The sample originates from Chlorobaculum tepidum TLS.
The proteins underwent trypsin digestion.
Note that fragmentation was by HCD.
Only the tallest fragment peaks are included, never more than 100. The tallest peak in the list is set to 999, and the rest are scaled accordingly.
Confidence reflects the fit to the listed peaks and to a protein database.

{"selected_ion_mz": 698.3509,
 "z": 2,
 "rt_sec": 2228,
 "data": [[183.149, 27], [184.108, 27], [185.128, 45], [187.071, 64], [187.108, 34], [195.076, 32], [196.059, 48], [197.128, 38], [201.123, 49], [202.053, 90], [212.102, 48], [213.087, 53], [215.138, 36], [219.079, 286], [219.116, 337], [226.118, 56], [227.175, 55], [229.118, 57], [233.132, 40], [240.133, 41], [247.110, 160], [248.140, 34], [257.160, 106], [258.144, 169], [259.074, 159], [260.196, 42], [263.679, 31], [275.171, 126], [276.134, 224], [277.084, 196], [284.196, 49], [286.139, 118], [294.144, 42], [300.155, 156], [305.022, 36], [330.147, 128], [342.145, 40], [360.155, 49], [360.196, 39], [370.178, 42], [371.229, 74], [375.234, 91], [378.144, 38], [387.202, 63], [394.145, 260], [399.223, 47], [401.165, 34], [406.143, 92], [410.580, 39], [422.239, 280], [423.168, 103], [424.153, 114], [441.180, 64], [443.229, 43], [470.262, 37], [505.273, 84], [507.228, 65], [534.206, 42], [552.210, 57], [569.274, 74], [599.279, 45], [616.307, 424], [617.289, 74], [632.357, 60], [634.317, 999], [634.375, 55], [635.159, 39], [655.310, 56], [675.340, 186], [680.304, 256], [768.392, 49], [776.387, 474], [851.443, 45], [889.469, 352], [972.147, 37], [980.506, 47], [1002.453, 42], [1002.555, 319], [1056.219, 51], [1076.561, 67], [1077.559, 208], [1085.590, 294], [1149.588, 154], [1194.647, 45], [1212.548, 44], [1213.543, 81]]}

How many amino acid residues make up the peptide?
12 residues long.

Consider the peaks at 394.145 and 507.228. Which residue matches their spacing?
With a residue mass of 113.084, leucine or isoleucine (L/I) matches the gap of 113.083.

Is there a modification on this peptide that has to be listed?
Yes, record oxidation on M1 and oxidation on M3.

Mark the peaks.
y(3) +SIR at 375.234; y(6) +GQD at 675.340; y(7) +T at 776.387; y(8) +L at 889.469; y(9) +L at 1002.555; y(10) +M[+15.9949] at 1149.588; b(2) +M[+15.9949]V at 247.110; b(3) +M[+15.9949] at 394.145; b(4) +L at 507.228; y(10)-CH4SO at 1085.590; b(3)-CH4SO at 330.147; b(4)-CH4SO at 443.229; a(2) at 219.116; internal-VM[+15.9949]L at 360.196

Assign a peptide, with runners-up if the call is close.
M[+15.9949]VM[+15.9949]LLTGQDSIR (confident)

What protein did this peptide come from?
Lysine--tRNA ligase (lysS, Q8KCM7), residues 489 to 500.

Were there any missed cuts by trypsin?
Missed sites: 0.

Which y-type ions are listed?
y3, y6, y7, y8, y9 and y10.

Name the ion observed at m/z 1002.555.
The signal at m/z 1002.555 is annotated y(9): the last 9 residues (LLTGQDSIR), charge 1+.